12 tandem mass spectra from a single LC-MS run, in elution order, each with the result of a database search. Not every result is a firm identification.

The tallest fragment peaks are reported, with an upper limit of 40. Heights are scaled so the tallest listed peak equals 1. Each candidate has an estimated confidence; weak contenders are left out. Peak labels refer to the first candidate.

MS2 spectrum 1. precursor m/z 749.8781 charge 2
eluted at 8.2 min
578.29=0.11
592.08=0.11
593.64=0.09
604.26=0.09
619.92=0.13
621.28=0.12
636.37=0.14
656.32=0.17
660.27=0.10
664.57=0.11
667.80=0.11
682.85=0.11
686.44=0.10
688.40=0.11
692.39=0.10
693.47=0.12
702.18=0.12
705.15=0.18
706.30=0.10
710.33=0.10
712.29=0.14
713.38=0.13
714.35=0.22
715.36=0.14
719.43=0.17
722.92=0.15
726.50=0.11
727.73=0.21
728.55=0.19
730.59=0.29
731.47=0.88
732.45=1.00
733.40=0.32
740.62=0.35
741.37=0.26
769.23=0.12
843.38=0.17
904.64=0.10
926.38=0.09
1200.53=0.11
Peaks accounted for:
  656.32 y6
  1200.53 y11
  693.47 y13^2 +GK
  843.38 b8
  710.33 b7-H2O
  740.62 precursor-H2O^2
Proposed peptide: LGKDGQEN(+0.98)GHITTK (70%)
Precursor neutral mass: 1497.742 Da

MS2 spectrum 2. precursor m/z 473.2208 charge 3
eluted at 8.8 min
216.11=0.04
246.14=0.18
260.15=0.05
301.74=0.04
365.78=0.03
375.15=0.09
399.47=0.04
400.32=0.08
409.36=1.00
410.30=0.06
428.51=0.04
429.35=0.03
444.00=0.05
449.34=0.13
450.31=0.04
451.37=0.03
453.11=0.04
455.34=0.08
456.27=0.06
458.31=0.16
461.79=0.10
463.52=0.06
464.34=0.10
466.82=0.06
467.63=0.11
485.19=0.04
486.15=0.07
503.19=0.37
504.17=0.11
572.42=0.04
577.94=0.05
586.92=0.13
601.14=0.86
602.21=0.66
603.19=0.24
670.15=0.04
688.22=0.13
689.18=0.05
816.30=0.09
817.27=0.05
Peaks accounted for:
  246.14 y2 +AR
  375.15 y3 +E
  503.19 y4 +Q
  365.78 y6^2 +KV
  409.36 y7^2 +S
  466.82 y8^2 +D
  601.14 b5
  688.22 b6 +S
  816.30 b7 +K
  458.31 b8^2 +V
  586.92 b10^2 +QE
  485.19 y4-H2O
  670.15 b6-H2O
  449.34 b8-H2O^2
  504.17 y4 isotope
  689.18 b6 isotope
Proposed peptide: C(+39.99)RGEDSKVQEAR (65%)
Precursor neutral mass: 1416.641 Da

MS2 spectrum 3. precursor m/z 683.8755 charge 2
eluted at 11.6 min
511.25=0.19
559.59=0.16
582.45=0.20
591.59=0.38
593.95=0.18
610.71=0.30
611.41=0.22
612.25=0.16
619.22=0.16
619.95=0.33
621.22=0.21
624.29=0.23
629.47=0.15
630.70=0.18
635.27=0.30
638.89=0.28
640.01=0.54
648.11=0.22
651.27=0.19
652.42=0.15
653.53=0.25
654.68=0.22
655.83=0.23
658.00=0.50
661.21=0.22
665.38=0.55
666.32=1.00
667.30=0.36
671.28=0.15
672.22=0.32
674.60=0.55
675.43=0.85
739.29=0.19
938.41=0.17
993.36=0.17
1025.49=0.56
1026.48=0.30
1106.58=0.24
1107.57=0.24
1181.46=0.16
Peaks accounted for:
  511.25 y4
  640.01 y5 +E
  739.29 y6 +V
  938.41 y8 +QA
  1025.49 y9 +S
  1181.46 y11 +GV
  591.59 y11^2
  993.36 b10
  1106.58 b11 +I
  674.60 precursor-H2O^2
  1026.48 y9 isotope
Proposed peptide: GKGVSQAVEHINK (99%)
PTMs: none
Precursor neutral mass: 1365.736 Da
Specificity: one end was not made by the enzyme

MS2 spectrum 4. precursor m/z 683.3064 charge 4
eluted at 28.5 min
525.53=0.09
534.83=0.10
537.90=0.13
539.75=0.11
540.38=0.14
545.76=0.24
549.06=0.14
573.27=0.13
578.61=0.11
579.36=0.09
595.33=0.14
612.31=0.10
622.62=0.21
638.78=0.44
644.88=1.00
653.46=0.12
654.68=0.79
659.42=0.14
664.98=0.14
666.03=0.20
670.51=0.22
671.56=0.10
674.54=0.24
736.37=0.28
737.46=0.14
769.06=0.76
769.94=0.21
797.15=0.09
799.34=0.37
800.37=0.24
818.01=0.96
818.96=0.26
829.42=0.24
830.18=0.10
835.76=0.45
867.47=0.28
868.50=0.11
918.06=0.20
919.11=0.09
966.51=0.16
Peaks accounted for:
  736.37 y12^2
  818.01 y13^2 +Y
  867.47 y14^2 +V
  918.06 y15^2 +T
  966.51 y16^2 +P
  644.88 y16^3
  835.76 y21^3
  670.51 b6
  799.34 b7 +E
  549.06 b10^2 +PTV
  769.06 y13-H3PO4^2
  664.98 b12-H3PO4^2
  671.56 b6 isotope
  800.37 b7 isotope
Proposed peptide: LLKEGEEPTVYS(+79.97)DDEEPKDETAR (65%); LLKEGEEPTVY(+79.97)SDDEEPKDETAR (30%)
Too few site-determining ions to place the modification firmly.
Protein match: Membrane-associated progesterone receptor component 1 (Pgrmc1, O55022)
Location: 170-192
Precursor neutral mass: 2729.196 Da

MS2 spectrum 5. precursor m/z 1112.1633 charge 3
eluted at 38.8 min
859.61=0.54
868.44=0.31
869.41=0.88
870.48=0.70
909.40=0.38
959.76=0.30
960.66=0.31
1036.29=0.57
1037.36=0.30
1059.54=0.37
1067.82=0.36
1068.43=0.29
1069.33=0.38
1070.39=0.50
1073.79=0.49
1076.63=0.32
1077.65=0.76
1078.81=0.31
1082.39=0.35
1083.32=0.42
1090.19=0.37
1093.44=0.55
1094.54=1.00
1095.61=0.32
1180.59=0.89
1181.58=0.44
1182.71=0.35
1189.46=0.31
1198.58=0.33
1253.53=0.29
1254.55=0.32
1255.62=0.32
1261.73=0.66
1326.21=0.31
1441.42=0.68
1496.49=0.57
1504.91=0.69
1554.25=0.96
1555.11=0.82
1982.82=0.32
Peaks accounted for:
  868.44 y7
  1189.46 y10 +GTY
  909.40 y16^2
  959.76 y17^2 +T
  1261.73 y23^2
  1326.21 y24^2 +E
  1504.91 y27^2 +QDN
  1554.25 y28^2 +V
  1073.79 b20^2
  1253.53 y23-NH3^2
Proposed peptide: VQVQDNEGC(+57.02)SVEATVKDN(+0.98)GNGTYSC(+57.02)SYVPR (50%); VQVQDNEGC(+57.02)SVEATVKDNGN(+0.98)GTYSC(+57.02)SYVPR (35%)
Too few site-determining ions to place the modification firmly.
Protein match: Filamin-A (Flna, Q8BTM8)
Location: 709-738
Precursor neutral mass: 3333.468 Da

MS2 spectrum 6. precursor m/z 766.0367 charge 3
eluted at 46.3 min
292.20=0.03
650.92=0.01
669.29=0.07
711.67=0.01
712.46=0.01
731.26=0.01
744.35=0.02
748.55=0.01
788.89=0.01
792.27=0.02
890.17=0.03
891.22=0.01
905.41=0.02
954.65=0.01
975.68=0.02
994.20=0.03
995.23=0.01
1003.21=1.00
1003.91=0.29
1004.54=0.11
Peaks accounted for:
  890.17 y15^2
  1003.21 y17^2 +PE
  669.29 y17^3
  292.20 b2 +YK
  994.20 y17-H2O^2
Proposed peptide: YKPESDELTAEKITEFCHR (90%)
PTMs: none
Protein match: Protein disulfide-isomerase (P4hb, P09103)
Location: 329-347
Precursor neutral mass: 2295.088 Da

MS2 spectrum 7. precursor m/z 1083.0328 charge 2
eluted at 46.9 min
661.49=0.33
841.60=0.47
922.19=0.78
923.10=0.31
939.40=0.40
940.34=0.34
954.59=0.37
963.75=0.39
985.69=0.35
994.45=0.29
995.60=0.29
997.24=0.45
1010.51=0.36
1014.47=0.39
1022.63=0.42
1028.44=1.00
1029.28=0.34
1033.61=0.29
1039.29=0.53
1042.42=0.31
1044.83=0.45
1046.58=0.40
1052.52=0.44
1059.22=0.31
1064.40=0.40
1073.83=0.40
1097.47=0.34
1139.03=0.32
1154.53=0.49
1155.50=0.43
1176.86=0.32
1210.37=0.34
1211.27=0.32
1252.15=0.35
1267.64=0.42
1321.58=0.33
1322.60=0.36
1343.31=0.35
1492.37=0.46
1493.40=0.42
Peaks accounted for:
  939.40 y7
  1154.53 y9 +SK
  1267.64 y10 +L
  963.75 y16^2
  1010.51 b9
  1097.47 b10 +S
  995.60 b17^2
  1073.83 precursor-H2O^2
  1155.50 y9 isotope
Proposed peptide: HTESLESLLSKSQEYEQR with an M+1 precursor (90%)
PTMs: none
Protein match: Cytoskeleton-associated protein 4 (Ckap4, Q8BMK4)
Location: 410-427
Precursor neutral mass: 2164.051 Da (M+1 peak)

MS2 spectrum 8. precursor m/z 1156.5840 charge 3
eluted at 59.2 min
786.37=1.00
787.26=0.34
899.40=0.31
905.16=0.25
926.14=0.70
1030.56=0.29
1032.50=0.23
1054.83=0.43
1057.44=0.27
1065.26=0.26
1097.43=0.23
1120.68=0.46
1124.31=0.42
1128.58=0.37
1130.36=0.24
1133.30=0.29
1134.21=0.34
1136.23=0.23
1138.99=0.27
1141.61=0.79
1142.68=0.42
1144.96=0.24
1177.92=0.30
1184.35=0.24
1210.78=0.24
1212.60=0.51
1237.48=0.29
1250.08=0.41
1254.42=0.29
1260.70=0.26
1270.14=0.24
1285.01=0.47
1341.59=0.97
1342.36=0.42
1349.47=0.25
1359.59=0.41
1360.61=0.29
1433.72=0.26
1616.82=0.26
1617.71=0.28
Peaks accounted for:
  786.37 y7
  899.40 y8 +I
  1141.61 y11 +GNA
  1212.60 y12 +A
  926.14 y17^2
  1054.83 y20^2 +GTV
  1359.59 b12
  1616.82 b15 +GTV
  1285.01 b24^2
  1210.78 y23-H2O^2
  1341.59 b25^2 or b12-H2O
  787.26 y7 isotope
  1142.68 y11 isotope
  1360.61 b12 isotope
  1617.71 b15 isotope
Proposed peptide: YSFKGPHLVQSDGTVPFWAHAGNAIPSADQIR with an M+1 precursor (50%); YSFKGPHLVQ(+0.98)SDGTVPFWAHAGNAIPSADQIR (10%)
A deamidated peptide is hard to tell from a heavier isotope of the unmodified one.
Precursor neutral mass: 3466.730 Da (M+1 peak)

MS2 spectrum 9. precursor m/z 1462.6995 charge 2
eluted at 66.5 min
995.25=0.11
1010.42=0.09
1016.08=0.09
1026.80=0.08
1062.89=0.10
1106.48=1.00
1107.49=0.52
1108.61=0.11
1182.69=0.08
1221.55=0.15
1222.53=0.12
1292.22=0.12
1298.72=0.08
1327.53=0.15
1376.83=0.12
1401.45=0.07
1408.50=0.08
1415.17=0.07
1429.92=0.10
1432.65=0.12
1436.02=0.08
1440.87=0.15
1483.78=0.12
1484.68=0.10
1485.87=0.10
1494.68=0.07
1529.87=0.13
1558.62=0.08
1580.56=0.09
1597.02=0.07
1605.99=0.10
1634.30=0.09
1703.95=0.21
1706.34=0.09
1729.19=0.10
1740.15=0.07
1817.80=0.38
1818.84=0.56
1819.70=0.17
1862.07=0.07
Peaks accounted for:
  1106.48 y9
  1221.55 y10 +D
  1483.78 y12 +YV
  1327.53 b12
  1440.87 b13 +I
  1817.80 b16 +YVD
  1182.69 y20-H2O^2
  1107.49 y9 isotope
  1222.53 y10 isotope
  1484.68 y12 isotope
Proposed peptide: VIESISPDGHEYIYVDPMQLPYDSR with an M+1 precursor (60%)
Precursor neutral mass: 2923.384 Da (M+1 peak)

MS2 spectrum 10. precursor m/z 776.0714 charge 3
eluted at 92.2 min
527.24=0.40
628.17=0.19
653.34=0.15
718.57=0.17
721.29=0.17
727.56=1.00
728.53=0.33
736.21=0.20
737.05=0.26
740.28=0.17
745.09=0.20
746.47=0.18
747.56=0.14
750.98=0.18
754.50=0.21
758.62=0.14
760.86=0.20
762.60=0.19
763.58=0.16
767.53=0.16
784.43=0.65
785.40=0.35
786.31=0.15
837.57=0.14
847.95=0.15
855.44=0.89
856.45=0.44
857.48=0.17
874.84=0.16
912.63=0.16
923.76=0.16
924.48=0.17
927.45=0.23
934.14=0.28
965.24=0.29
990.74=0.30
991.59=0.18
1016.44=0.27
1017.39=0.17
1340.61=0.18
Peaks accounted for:
  784.43 y7
  855.44 y8 +A
  527.24 b5
  736.21 b15^2
  934.14 b19^2
  990.74 b20^2 +L
  721.29 b7-H2O
  1340.61 b14-H2O
  727.56 b15-H2O^2
  785.40 y7 isotope
  856.45 y8 isotope
Proposed peptide: ALNVEPDGTGLTCSLAPNILSQL (60%)
Precursor neutral mass: 2325.192 Da

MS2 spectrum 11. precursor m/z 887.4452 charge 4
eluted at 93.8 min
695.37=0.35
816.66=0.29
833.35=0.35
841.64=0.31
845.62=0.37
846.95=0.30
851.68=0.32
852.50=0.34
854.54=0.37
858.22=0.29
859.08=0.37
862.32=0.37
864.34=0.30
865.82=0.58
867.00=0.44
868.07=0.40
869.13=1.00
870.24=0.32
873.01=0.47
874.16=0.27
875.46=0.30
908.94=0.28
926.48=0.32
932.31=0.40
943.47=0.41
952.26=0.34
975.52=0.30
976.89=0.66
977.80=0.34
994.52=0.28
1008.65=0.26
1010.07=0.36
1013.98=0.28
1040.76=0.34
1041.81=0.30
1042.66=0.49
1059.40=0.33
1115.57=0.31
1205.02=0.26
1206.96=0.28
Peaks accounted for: no ion series assigned
Proposed peptide: no peptide assigned
Precursor neutral mass: 3545.752 Da

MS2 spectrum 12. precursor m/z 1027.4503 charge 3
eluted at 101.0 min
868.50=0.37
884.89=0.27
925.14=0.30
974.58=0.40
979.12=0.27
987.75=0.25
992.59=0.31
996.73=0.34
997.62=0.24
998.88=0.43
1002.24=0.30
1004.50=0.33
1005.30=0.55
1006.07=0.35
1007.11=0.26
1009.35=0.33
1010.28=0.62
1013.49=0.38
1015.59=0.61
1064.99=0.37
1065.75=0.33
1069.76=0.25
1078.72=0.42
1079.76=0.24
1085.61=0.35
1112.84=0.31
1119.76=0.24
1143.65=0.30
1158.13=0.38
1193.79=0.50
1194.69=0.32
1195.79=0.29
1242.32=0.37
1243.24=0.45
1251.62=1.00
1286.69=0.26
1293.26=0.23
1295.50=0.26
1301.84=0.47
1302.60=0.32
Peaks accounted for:
  868.50 y7
  884.89 y15^2
  998.88 y17^2 +DL
  1078.72 y18^2 +C(+57.02)
  1193.79 y20^2 +TE
  1301.84 y22^2 +TD
  1295.50 b11-H2O
Proposed peptide: C(+39.99)FSTTDTEC(+57.02)DLTDEIVKDVTWAYEAK (35%)
Precursor neutral mass: 3079.329 Da

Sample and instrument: Sample: Mus musculus. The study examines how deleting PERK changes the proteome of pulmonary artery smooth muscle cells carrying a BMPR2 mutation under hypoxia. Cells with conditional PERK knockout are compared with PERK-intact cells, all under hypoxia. Recorded for this sample: material: pulmonary artery smooth muscle cells; treatment: hypoxia. Enzyme: trypsin. Instrument of acquisition: Orbitrap Fusion ETD. Fragment masses are of low resolution, good to about 0.5 m/z.